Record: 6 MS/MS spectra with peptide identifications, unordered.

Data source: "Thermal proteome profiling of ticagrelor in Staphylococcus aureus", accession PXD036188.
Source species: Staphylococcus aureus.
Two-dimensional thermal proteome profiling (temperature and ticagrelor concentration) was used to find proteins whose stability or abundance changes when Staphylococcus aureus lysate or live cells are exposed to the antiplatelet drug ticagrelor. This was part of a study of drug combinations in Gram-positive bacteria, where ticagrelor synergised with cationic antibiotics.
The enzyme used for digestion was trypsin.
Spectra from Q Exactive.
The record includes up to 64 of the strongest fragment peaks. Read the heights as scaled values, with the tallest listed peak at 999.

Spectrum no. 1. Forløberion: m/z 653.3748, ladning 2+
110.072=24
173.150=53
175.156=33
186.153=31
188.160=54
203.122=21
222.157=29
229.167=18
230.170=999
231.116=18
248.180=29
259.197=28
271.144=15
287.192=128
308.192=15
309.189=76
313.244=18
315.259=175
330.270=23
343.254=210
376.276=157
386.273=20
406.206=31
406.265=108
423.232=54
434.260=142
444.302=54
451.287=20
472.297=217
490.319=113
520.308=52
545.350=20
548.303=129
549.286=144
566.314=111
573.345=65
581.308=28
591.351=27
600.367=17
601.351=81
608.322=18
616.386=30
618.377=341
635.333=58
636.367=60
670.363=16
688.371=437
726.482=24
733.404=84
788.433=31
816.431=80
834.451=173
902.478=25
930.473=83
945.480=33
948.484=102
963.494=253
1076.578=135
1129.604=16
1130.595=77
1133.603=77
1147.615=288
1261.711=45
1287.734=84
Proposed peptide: [TMT6plex]-IETDQNK[TMT6plex]
Est. probability: 99%
Modifications: a TMT 6/10/11-plex tag on the N-terminus and a TMT 6/10/11-plex tag on K7 | Formula: C50[13C]8H98N12[15N]2O19 | Error: +0.7 ppm | Backbone bonds with an ion: 6 of 6 | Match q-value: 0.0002 | Order not fixed by the main ion series: none
Fragment annotation:
230.170  tag ion
315.259  a1
343.254  b1
376.276  y1
444.302  a2
472.297  b2
490.319  y2
545.350  a3
573.345  b3
600.367  y3-H2O
601.351  y3-NH3
618.377  y3
670.363  b4-H2O
688.371  b4
733.404  y4
788.433  a5
816.431  b5
834.451  y5
902.478  a6
930.473  b6
945.480  y6-H2O
963.494  y6

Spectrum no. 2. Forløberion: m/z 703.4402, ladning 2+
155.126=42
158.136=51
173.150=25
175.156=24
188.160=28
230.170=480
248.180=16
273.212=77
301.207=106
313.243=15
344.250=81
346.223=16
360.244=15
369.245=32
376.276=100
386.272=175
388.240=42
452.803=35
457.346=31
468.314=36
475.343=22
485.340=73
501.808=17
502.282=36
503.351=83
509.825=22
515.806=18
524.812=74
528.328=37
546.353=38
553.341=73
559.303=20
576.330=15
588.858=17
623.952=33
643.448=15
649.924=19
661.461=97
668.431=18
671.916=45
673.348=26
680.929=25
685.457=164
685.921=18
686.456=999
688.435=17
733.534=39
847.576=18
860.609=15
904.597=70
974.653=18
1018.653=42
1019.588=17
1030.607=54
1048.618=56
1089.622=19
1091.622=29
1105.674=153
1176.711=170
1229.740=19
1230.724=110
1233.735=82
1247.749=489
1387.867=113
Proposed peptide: [TMT6plex]-ASNGNK[TMT6plex]K[TMT6plex]
Est. probability: 99%
Modifications: a TMT 6/10/11-plex tag on the N-terminus, a TMT 6/10/11-plex tag on K6 and a TMT 6/10/11-plex tag on K7 | Formula: C52[13C]12H111N14[15N]3O17 | Error: +0.1 ppm | Backbone bonds with an ion: 6 of 6 | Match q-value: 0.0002 | Order not fixed by the main ion series: none
Fragment annotation:
230.170  tag ion
273.212  a1
301.207  b1
360.244  a2
376.276  y1
388.240  b2
452.803  y4²⁺
502.282  b3
509.825  y5²⁺
515.806  b6²⁺
553.341  y6²⁺
559.303  b4
673.348  b5
733.534  y2
847.576  y3
904.597  y4
1030.607  b6
1105.674  y6

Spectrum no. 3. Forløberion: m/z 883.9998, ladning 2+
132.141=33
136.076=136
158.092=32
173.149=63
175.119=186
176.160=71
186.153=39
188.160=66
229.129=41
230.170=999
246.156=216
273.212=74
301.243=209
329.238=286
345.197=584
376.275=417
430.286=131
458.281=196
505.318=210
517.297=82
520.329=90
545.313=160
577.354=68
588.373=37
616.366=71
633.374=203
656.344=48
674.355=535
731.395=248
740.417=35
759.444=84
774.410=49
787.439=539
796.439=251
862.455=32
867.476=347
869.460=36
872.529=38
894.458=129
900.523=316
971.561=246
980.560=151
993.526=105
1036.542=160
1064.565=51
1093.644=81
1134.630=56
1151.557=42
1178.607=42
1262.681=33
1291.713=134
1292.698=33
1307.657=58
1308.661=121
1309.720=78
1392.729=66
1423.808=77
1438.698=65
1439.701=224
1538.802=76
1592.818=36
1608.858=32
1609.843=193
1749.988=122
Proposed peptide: [TMT6plex]-DISELIAYQEK[TMT6plex]
Est. probability: 99%
Modifications: a TMT 6/10/11-plex tag on the N-terminus and a TMT 6/10/11-plex tag on K11 | Formula: C74[13C]8H133N15[15N]2O25 | Error: -1.0 ppm | Backbone bonds with an ion: 10 of 10 | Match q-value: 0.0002 | Order not fixed by the main ion series: none
Fragment annotation:
136.076  imm. Y
230.170  tag ion
345.197  b1
376.275  y1
430.286  a2
458.281  b2
505.318  y2
545.313  b3
633.374  y3
656.344  b4-H2O
674.355  b4
759.444  a5
787.439  b5
796.439  y4
867.476  y5
872.529  a6
900.523  b6
971.561  b7
980.560  y6
1093.644  y7
1134.630  b8
1262.681  b9
1291.713  y9-H2O
1292.698  y9-NH3
1309.720  y9

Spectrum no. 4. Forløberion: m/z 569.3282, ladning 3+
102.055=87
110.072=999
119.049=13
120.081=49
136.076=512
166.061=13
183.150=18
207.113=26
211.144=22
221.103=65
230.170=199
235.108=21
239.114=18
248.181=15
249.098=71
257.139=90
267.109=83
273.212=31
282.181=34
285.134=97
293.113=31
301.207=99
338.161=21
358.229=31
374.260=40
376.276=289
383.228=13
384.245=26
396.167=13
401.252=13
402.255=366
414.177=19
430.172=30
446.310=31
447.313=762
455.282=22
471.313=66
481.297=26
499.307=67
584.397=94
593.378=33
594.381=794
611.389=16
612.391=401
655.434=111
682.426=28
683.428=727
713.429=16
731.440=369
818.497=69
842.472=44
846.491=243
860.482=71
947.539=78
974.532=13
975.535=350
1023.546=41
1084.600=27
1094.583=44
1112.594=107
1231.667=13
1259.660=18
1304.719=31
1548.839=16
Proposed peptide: [TMT6plex]-ATPLAYEHFAK[TMT6plex]
Est. probability: 99%
Modifications: a TMT 6/10/11-plex tag on the N-terminus and a TMT 6/10/11-plex tag on K11 | Formula: C75[13C]8H126N16[15N]2O20 | Error: +1.3 ppm | Backbone bonds with an ion: 10 of 10 | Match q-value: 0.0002 | Order not fixed by the main ion series: none
Fragment annotation:
102.055  imm. E
110.072  imm. H
120.081  imm. F
136.076  imm. Y
183.150  internal PL-CO
207.113  internal AY-CO
211.144  internal PL
230.170  tag ion
235.108  internal AY
239.114  internal EH-CO
249.098  internal EH-H2O
257.139  internal HF-CO
267.109  internal EH
273.212  a1
282.181  internal PLA
285.134  internal HF
293.113  internal YE
301.207  b1
374.260  a2
376.276  y1
383.228  internal TPLA
384.245  b2-H2O
396.167  internal EHF-H2O
402.255  b2
414.177  internal EHF
430.172  internal YEH
447.313  y2
471.313  a3
481.297  b3-H2O
499.307  b3
584.397  a4
594.381  y3
612.391  b4
655.434  a5
683.428  b5
713.429  y4-H2O
731.440  y4
818.497  a6
842.472  y5-H2O
846.491  b6
860.482  y5
947.539  a7
975.535  b7
1023.546  y6
1084.600  a8
1094.583  y7
1112.594  b8
1231.667  a9
1259.660  b9
1304.719  y9

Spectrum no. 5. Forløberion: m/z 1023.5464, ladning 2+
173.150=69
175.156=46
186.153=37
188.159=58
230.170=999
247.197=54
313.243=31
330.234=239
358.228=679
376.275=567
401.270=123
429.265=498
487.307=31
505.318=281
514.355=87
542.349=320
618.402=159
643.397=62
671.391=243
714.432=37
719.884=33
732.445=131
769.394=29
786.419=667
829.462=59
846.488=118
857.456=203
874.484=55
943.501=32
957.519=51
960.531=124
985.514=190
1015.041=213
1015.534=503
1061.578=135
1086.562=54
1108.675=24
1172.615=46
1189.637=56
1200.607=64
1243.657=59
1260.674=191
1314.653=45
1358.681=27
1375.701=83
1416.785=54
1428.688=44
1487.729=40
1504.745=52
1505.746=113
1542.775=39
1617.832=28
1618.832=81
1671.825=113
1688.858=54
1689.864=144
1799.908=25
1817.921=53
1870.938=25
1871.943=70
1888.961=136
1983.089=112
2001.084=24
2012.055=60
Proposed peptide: [TMT6plex]-QALEDAQTNNNLEK[TMT6plex]
Est. probability: 99%
Modifications: a TMT 6/10/11-plex tag on the N-terminus and a TMT 6/10/11-plex tag on K14 | Formula: C80[13C]8H146N22[15N]2O31 | Error: -0.6 ppm | Backbone bonds with an ion: 13 of 13 | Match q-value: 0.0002 | Order not fixed by the main ion series: none
Fragment annotation:
230.170  tag ion
330.234  a1
358.228  b1
376.275  y1
401.270  a2
429.265  b2
487.307  y2-H2O
505.318  y2
514.355  a3
542.349  b3
618.402  y3
643.397  a4
671.391  b4
714.432  y4-H2O
732.445  y4
769.394  b5-NH3
786.419  b5
829.462  y5-NH3
846.488  y5
857.456  b6
943.501  y6-NH3
957.519  a7
960.531  y6
985.514  b7
1015.041  precursor-NH3²⁺
1015.534  precursor-NH3²⁺ 13C
1061.578  y7
1086.562  b8
1172.615  y8-NH3
1189.637  y8
1200.607  b9
1243.657  y9-NH3
1260.674  y9
1314.653  b10
1358.681  y10-NH3
1375.701  y10
1428.688  b11
1487.729  y11-NH3
1504.745  y11
1617.832  y12
1671.825  y13-NH3
1688.858  y13

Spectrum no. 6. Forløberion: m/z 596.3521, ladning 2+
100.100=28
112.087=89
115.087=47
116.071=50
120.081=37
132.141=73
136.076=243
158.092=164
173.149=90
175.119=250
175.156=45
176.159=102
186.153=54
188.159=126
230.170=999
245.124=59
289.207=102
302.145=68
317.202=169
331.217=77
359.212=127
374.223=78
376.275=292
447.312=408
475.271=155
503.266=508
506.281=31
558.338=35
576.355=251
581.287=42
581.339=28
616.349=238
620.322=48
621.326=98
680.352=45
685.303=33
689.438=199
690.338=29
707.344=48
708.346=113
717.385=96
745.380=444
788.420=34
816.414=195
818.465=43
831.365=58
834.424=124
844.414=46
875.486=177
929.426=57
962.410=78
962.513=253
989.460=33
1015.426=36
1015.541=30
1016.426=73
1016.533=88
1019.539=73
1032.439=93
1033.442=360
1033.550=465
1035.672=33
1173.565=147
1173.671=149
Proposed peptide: [TMT6plex]-SGEIEAK[TMT6plex]
Est. probability: 99%
Modifications: a TMT 6/10/11-plex tag on the N-terminus and a TMT 6/10/11-plex tag on K7 | Formula: C46[13C]8H92N10[15N]2O17 | Error: -1.3 ppm | Backbone bonds with an ion: 6 of 6 | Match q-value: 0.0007 | Order not fixed by the main ion series: none
Fragment annotation:
230.170  tag ion
289.207  a1
317.202  b1
374.223  b2
376.275  y1
447.312  y2
475.271  a3
503.266  b3
576.355  y3
616.349  b4
689.438  y4